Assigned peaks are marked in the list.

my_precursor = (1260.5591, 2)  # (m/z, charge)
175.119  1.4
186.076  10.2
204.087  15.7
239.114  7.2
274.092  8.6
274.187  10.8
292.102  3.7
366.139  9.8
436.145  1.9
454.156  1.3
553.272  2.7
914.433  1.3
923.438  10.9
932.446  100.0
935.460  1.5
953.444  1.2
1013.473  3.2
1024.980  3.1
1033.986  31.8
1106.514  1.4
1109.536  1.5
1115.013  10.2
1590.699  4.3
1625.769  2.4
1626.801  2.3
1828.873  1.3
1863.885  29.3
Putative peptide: no reliable match
Observed mass: 2519.104 Da

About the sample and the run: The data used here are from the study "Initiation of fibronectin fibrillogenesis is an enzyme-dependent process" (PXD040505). Organism of origin: Homo sapiens. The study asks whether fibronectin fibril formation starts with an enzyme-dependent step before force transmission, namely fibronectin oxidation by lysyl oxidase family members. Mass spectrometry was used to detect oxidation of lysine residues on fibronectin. enzyme=trypsin. Fragmentation | HCD.